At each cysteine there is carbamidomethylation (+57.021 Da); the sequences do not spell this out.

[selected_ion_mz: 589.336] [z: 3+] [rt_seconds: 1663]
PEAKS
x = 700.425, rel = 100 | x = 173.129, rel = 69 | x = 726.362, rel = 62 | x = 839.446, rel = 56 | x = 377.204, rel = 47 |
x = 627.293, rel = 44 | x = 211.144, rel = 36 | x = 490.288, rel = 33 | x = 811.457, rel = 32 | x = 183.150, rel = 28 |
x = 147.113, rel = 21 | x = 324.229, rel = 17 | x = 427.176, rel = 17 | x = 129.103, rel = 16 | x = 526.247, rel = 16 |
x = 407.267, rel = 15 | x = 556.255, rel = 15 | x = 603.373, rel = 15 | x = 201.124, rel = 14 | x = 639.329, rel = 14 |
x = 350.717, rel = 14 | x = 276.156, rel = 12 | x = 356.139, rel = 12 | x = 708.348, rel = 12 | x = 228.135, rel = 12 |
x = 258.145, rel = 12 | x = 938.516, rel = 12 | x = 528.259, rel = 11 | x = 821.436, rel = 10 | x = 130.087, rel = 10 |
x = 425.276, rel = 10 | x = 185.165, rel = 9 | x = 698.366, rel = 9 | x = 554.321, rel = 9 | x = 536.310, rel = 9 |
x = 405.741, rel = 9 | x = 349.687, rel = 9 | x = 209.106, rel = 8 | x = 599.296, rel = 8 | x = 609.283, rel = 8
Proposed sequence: SLSMHAVLVQPLLTEK
Posterior probability: 99%
Not ruled out: nothing close
PTMs: none
Elemental formula: C79H136N20O23S
Monoisotopic mass: 1764.9808 Da
Bonds covered: 12 of 15
Source protein: Large ribosomal subunit protein uL23 (rplW, A0A0K2G9I7)
Position in protein: 2-17
Measured neutral mass: 1764.986 Da
Order not shown by the fragments: S1-L2, S3-H5
Assignments: 700.43 y6+; 173.13 a2+; 726.36 b7+; 839.45 b8+; 377.20 y3+; 627.29 b6+; 211.14 PL internal; 490.29 y4+; 811.46 y7-NH3+; 183.15 PL-CO internal; 147.11 y1+; 324.23 PLL internal; 427.18 SMHA internal; 129.10 y1-H2O+; 556.26 b5+; 603.37 y5+; 201.12 b2+; 350.72 y6++; 276.16 y2+; 356.14 SMH internal; 708.35 b7-H2O+; 228.14 VQ internal; 258.15 y2-H2O+; 938.52 b9+; 528.26 a5+; 821.44 b8-H2O+; 130.09 y1-NH3+; 425.28 PLLT internal; 698.37 a7+; 554.32 PLLTE internal; 405.74 y7-H2O++; 599.30 a6+; 609.28 b6-H2O+

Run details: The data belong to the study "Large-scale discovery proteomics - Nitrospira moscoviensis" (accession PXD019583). Taxon: Nitrospira moscoviensis. The sample: strain: M-1; genome: NZ_CP011801.1; material: cells; medium: NOB mineral salts medium with nitrite; setting: membrane bioreactor, steady state; extract: membrane protein fraction (DDM solubilised). The enzyme used for digestion was trypsin. Spectra were acquired on Q Exactive.